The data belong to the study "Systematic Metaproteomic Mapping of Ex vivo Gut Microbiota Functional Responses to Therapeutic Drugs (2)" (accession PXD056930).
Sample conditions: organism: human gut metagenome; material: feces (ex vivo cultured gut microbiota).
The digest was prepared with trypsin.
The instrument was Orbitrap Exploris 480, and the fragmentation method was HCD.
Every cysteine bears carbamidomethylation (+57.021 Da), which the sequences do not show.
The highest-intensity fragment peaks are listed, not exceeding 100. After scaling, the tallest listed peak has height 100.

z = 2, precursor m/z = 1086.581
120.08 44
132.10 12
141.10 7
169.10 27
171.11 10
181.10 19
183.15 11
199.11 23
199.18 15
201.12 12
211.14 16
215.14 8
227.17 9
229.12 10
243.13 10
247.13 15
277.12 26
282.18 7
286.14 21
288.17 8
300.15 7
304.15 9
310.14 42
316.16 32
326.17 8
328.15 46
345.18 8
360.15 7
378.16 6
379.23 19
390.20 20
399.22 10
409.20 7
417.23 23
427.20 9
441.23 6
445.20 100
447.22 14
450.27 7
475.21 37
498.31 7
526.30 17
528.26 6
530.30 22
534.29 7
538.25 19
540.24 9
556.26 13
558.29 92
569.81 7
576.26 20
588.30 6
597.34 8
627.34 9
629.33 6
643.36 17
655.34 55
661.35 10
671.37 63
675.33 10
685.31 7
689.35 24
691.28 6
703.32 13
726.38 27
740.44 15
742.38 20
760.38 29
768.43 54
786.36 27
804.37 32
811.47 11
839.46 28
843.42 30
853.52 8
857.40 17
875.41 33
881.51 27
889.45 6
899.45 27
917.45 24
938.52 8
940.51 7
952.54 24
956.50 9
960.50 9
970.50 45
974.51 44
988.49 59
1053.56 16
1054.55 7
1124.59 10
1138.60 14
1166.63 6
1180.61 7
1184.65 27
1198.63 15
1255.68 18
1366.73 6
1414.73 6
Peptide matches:
1. DLPTEFTLAPLPAFELIGDL [99%]
Molecular formula: C103H158N20O31
Monoisotopic mass: 2171.1402 Da
Share of listed intensity explained: 59%
Backbone bonds with an ion: 12 of 19
Neutral mass: 2171.147 Da
Peptide ends: one end was not made by the enzyme
Explained peaks: imm. F 120.08; y1 132.10; a2 201.12; b2 229.12; y2 247.13; int. LAP 282.18; y3-H2O 286.14; y3 304.15; int. PTE-H2O 310.14; int. PAF 316.16; b3 326.17; int. PTE 328.15; int. TEF-H2O 360.15; int. TEF 378.16; int. APLP 379.23; int. FEL 390.20; y4-H2O 399.22; b4-H2O 409.20; y4 417.23; int. LPTE 441.23; int. PAFE 445.20; int. PTEF 475.21; int. PLPAF 526.30; a5 528.26; b5-H2O 538.25; b5 556.26; int. PAFEL 558.29; int. PTEFT 576.26; int. PLPAFE 655.34; int. PAFELI 671.37; a6 675.33; b6-H2O 685.31; int. PTEFTL 689.35; b6 703.32; b7-H2O 786.36; b7 804.37; b8-H2O 899.45; b8 917.45; y9-H2O 956.50; a9 960.50; y9 974.51; b9 988.49; y11-H2O 1166.63; b11-H2O 1180.61; y11 1184.65; b11 1198.63; y12 1255.68